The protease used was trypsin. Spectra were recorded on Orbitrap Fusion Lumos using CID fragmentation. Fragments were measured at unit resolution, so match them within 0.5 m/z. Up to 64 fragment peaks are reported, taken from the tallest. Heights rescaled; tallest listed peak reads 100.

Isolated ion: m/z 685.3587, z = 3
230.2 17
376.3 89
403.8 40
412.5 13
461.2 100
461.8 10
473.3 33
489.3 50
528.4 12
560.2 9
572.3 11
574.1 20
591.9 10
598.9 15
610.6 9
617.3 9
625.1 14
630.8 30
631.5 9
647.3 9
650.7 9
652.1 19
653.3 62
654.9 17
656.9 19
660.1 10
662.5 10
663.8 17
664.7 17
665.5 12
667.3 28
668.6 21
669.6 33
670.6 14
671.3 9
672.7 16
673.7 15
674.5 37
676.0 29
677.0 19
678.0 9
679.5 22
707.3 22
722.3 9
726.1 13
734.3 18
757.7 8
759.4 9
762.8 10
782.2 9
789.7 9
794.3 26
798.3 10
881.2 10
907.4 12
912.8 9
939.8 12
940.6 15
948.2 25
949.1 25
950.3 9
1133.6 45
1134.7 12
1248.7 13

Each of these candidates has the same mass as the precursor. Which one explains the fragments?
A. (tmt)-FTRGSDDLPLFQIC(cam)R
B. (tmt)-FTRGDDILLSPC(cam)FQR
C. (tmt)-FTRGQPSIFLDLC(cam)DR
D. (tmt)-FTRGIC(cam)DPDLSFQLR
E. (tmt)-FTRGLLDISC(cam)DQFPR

B; (tmt)-FTRGDDILLSPC(cam)FQR. Matches (b and y ions) = 1 for A, 13 for B, 2 for C, 2 for D and 3 for E.

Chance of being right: 99%
Assignments:
  461.2 b6++
  1133.6 y9
  403.8 b5++
  674.5 b10++
  630.8 b9++
  794.3 y6
  679.5 p-H2O+++
  707.3 y5
  940.6 b14++
  625.1 y10++
  1248.7 y10
  1134.7 y9 13C
  907.4 y7
  617.3 b3-NH3
  560.2 y14+++